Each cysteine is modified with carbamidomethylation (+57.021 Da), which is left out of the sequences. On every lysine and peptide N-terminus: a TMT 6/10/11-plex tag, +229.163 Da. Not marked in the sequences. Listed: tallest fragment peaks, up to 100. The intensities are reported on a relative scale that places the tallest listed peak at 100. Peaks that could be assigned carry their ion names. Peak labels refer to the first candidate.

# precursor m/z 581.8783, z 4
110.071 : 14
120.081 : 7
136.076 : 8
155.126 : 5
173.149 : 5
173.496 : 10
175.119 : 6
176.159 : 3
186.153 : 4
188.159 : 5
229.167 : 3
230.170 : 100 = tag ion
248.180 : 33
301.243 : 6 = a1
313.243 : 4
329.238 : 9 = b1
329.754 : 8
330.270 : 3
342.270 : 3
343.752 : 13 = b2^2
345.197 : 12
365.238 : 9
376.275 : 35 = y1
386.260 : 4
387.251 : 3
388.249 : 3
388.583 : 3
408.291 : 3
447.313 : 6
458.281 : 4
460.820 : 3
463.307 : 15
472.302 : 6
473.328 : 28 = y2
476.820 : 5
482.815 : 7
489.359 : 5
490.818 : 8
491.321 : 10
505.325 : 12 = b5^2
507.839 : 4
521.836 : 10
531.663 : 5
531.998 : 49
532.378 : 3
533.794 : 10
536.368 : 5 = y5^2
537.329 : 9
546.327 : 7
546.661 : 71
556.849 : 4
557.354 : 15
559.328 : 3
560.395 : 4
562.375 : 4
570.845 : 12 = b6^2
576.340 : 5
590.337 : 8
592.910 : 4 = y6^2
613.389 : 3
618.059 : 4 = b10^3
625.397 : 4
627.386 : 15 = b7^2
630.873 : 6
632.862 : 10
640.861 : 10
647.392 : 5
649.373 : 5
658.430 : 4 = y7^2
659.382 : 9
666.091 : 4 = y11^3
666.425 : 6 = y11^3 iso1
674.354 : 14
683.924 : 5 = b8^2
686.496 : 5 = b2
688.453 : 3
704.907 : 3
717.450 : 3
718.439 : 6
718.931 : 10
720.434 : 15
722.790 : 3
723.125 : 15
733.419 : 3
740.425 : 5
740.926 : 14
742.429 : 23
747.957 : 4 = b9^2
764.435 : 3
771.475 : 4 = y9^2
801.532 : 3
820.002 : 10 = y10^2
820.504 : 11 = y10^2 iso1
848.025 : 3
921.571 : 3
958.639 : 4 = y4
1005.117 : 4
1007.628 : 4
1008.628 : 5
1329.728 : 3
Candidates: {"VKPPEMIIQKPK": "99%"}
PTMs: only the fixed ones
Chemical formula: C97[13C]16H194N20[15N]4O24S
Calculated monoisotopic mass: 2323.4837 Da
Mass error: +0.2 ppm
Intensity explained: 32%
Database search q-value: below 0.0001
Observed mass: 2323.484 Da

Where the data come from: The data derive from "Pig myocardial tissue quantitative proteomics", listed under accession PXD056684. The sample derives from Sus scrofa domesticus. Sample details: strain: Large White; material: myocardial tissue. Peptides were generated by digestion with trypsin. MS instrument: Orbitrap Fusion | fragmentation: HCD.